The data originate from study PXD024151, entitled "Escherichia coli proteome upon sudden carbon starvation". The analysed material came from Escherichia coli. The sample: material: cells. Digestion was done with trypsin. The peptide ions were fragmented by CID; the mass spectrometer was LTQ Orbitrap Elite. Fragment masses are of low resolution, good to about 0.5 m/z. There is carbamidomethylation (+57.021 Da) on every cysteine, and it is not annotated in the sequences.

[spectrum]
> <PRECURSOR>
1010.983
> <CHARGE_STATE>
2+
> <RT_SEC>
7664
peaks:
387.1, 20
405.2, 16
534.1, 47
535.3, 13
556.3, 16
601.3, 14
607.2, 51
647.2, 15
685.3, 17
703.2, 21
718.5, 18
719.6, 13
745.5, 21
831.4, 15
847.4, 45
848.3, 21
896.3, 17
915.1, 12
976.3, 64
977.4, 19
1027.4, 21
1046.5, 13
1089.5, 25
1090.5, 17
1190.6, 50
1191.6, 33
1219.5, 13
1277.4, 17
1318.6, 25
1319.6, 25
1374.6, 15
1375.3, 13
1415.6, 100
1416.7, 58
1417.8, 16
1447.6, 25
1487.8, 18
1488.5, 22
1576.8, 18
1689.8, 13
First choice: TETLEEQTLEEAIEEEK (0.99)
Mods: none
Monoisotopic mass: 2019.9372 Da
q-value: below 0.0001
Protein's organism: Escherichia coli
Assigned peaks: 405.2 [y3 +EEK], 534.1 [y4 +E], 647.2 [y5 +I], 718.5 [y6 +A], 847.4 [y7 +E], 976.3 [y8 +E], 1089.5 [y9 +L], 1190.6 [y10 +T], 1318.6 [y11 +Q], 1447.6 [y12 +E], 1576.8 [y13 +E], 1689.8 [y14 +L], 896.3 [y15 2+ +T], 703.2 [b6], 831.4 [b7 +Q], 1374.6 [b12], 1487.8 [b13 +I], 387.1 [y3-H2O], 556.3 [b5-H2O], 685.3 [b6-H2O], 1027.4 [b9-H2O], 535.3 [y4 isotope], 848.3 [y7 isotope], 977.4 [y8 isotope], 1090.5 [y9 isotope], 1191.6 [y10 isotope], 1319.6 [y11 isotope]